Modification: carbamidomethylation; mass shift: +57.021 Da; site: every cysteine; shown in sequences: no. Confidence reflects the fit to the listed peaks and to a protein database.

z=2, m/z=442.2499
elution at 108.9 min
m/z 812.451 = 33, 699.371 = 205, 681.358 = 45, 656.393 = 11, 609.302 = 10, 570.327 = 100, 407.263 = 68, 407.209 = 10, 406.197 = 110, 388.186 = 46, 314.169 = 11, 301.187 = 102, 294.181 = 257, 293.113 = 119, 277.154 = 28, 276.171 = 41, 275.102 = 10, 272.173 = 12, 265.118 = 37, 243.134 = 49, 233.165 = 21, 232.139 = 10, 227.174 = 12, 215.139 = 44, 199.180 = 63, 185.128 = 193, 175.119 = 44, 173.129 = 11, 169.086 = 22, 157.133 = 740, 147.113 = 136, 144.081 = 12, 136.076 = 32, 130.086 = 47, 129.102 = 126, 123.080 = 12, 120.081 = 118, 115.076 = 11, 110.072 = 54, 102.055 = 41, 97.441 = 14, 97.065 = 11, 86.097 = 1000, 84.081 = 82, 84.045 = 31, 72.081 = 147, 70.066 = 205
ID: ALEYLFK (0.98)
Formula: C44H66N8O11
Calculated monoisotopic mass: 882.4851 Da
Error: +0.2 ppm
Intensity explained: 83%
Bonds covered: 6 of 6
Neutral mass: 882.485 Da
Order not fixed by the main ion series: none
Identified fragments:
147.113  y1 +K
294.181  y2 +F
407.263  y3 +L
570.327  y4 +Y
699.371  y5 +E
812.451  y6 +L
185.128  b2 +AL
314.169  b3 +E
129.102  y1-H2O
130.086  y1-NH3
276.171  y2-H2O
277.154  y2-NH3
681.358  y5-H2O
157.133  a2
215.139  int(LE-CO)
243.134  int(LE)
265.118  int(EY-CO)
275.102  int(EY-H2O)
293.113  int(EY)
388.186  int(LEY-H2O)
406.197  int(LEY)
84.045  imm(E-H2O)
84.081  imm(K-NH3)
86.097  imm(L/I)
102.055  imm(E)
120.081  imm(F)
136.076  imm(Y)

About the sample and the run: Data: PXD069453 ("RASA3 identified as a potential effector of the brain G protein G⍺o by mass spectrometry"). The biological source of the sample is Mus musculus. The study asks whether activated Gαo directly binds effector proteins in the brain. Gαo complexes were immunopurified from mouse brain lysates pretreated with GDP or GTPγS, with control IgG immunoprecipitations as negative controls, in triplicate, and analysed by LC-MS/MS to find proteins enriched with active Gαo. Conditions of this sample: material: whole brain lysate immunoprecipitate; treatment: anti-Gαo IP, GDP; dose: 100 µM nucleotide; extract: gel plug in-gel tryptic digest. Protein cleavage by trypsin. Spectrometer: Q Exactive Plus.